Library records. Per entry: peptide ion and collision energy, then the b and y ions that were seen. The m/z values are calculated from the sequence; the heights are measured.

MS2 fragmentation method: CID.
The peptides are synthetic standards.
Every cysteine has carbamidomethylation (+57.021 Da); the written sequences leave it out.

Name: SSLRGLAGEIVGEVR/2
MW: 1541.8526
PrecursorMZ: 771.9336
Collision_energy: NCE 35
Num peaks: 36
274.187 38 y2
288.155 1 b3
343.203 2 b7^2
401.227 1 y7^2
403.230 2 y3
436.235 1 b9^2
444.257 11 b4
460.251 9 y4
465.256 1 y9^2
501.278 4 b5
521.798 1 y10^2
542.311 6 b11^2
550.309 1 y11^2
559.320 9 y5
614.362 6 b6
628.359 7 y12^2
635.344 3 b13^2
672.404 32 y6
684.878 8 b14^2
684.902 8 y13^2
685.399 9 b7
728.418 10 y14^2
742.421 9 b8
801.446 7 y7
858.468 28 y8
871.463 33 b9
929.505 32 y9
984.547 18 b10
1042.589 11 y10
1083.616 24 b11
1099.611 48 y11
1140.637 8 b12
1255.712 1 y12
1269.680 100 b13
1368.748 16 b14
1368.796 16 y13

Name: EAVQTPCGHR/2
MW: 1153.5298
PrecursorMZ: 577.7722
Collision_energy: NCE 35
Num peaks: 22
175.119 2 y1
201.087 6 b2
300.155 5 b3
312.178 4 y2
313.645 2 y5^2
364.169 2 y6^2
369.199 7 y3
428.198 16 y7^2
428.214 16 b4
477.732 35 y8^2
513.251 12 y9^2
529.230 15 y4
529.262 15 b5
626.283 100 y5
626.314 100 b6
727.330 64 y6
786.345 1 b7
843.367 1 b8
855.389 33 y7
954.457 3 y8
980.425 5 b9
1025.495 1 y9

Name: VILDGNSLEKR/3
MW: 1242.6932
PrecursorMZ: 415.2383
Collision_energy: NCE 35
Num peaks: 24
152.111 1 y2^2
175.119 2 y1
213.160 100 b2
273.174 1 y4^2
303.214 6 y2
316.690 1 y5^2
326.244 9 b3
373.711 5 y6^2
402.222 37 y7^2
432.257 1 y3
441.271 2 b4
459.736 70 y8^2
498.292 3 b5
535.298 1 b10^2
545.341 1 y4
572.820 33 y10^2
612.335 1 b6
632.373 1 y5
699.367 1 b7
746.416 1 y6
803.437 1 y7
812.451 1 b8
918.464 1 y8
941.494 1 b9

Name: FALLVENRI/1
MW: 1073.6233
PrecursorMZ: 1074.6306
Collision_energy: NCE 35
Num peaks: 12
332.197 13 b3
402.246 58 y3
445.281 10 b4
531.289 8 y4
544.349 11 b5
630.357 7 y5
673.392 8 b6
743.441 13 y6
787.435 4 b7
856.525 12 y7
927.562 12 y8
943.536 100 b8

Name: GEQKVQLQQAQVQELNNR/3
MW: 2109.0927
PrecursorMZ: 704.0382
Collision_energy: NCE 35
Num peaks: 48
222.116 1 b4^2
289.162 9 y2
315.130 4 b3
323.169 1 y5^2
335.680 1 b6^2
387.199 6 y6^2
392.222 1 b7^2
403.205 35 y3
436.733 7 y7^2
443.225 6 b4
456.251 7 b8^2
500.762 6 y8^2
516.289 31 y4
520.280 10 b9^2
536.281 7 y9^2
542.293 14 b5
555.799 20 b10^2
600.310 20 y10^2
619.828 47 b11^2
645.331 40 y5
664.339 21 y11^2
669.362 100 b12^2
670.352 28 b6
720.881 10 y12^2
733.392 26 b13^2
773.390 84 y6
783.436 25 b7
784.911 16 y13^2
797.913 35 b14^2
834.445 7 y14^2
854.455 45 b15^2
872.458 41 y7
898.492 4 y15^2
911.476 38 b16^2
911.495 38 b8
962.522 6 y16^2
968.498 6 b17^2
1000.517 26 y8
1039.553 10 b9
1071.554 12 y9
1110.590 10 b10
1199.613 6 y10
1238.649 7 b11
1327.671 1 y11
1337.717 5 b12
1465.776 1 b13
1568.814 1 y13
1594.818 1 b14

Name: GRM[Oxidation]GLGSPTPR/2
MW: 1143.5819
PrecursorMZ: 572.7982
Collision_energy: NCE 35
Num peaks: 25
175.119 21 y1
214.130 24 b2
266.139 2 b5^2
272.172 27 y2
279.156 2 y5^2
338.166 5 b7^2
361.165 11 b3
364.208 5 y7^2
373.219 21 y3
386.692 11 b8^2
392.719 6 y8^2
418.187 10 b4
466.237 9 y9^2
470.272 50 y4
544.287 44 y10^2
557.304 100 y5
588.292 9 b6
614.326 72 y6
675.324 35 b7
727.410 29 y7
772.377 16 b8
784.431 57 y8
873.425 63 b9
931.467 40 y9
970.477 39 b10

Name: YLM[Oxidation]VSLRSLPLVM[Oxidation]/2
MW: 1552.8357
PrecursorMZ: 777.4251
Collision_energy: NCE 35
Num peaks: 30
265.122 6 y2
277.155 1 b2
378.206 1 y3
416.241 1 y7^2
424.190 2 b3
475.258 68 y4
483.758 1 b8^2
516.299 1 y9^2
523.258 1 b4
540.299 1 b9^2
588.343 4 y5
588.826 4 b10^2
610.291 1 b5
639.351 2 y11^2
645.368 4 b11^2
675.375 2 y6
694.902 16 b12^2
723.375 1 b6
831.476 5 y7
879.476 6 b7
944.560 3 y8
966.508 3 b8
1031.592 5 y9
1079.592 100 b9
1130.660 3 y10
1176.645 1 b10
1277.696 1 y11
1289.729 8 b11
1388.797 10 b12
1390.780 1 y12

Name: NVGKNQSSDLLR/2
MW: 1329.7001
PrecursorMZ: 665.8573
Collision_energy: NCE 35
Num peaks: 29
214.119 6 b2
271.140 7 b3
288.203 4 y2
321.172 1 b6^2
399.235 7 b4
401.287 34 y3
408.204 5 b8^2
465.717 1 b9^2
466.743 3 y8^2
513.278 11 b5
516.314 9 y4
522.259 4 b10^2
530.791 15 y9^2
559.302 100 y10^2
578.801 4 b11^2
603.346 17 y5
608.836 40 y11^2
641.337 12 b6
690.378 25 y6
728.369 4 b7
815.401 5 b8
818.437 26 y7
930.428 19 b9
932.480 90 y8
1043.512 2 b10
1060.575 11 y9
1117.596 34 y10
1156.596 7 b11
1216.664 1 y11